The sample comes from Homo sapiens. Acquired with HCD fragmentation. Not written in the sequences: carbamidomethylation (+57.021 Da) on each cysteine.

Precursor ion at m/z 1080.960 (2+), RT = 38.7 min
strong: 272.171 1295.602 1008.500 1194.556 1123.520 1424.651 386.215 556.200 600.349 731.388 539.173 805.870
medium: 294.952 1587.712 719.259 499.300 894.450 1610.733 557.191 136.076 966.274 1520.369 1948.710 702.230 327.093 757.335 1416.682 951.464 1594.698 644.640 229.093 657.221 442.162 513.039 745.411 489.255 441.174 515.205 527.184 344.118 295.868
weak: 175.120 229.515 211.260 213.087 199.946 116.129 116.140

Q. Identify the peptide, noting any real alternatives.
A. ETNNDYETADGGYMTLNPR
Confidence: confident, 99%

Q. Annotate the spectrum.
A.
| m/z | ion |
|---|---|
| 175.120 | y1 |
| 272.171 | y2 |
| 386.215 | y3 |
| 499.300 | y4 |
| 600.349 | y5 |
| 731.388 | y6 |
| 894.450 | y7 |
| 951.464 | y8 |
| 1008.500 | y9 |
| 1123.520 | y10 |
| 1194.556 | y11 |
| 1295.602 | y12 |
| 1424.651 | y13 |
| 1587.712 | y14 |
| 213.087 | b2-H2O |
| 441.174 | b4-H2O |
| 442.162 | b4-NH3 |
| 556.200 | b5-H2O |
| 557.191 | b5-NH3 |
| 719.259 | b6-H2O |
| 229.093 | int(NN) |
| 344.118 | int(NND) |
| 136.076 | imm(Y) |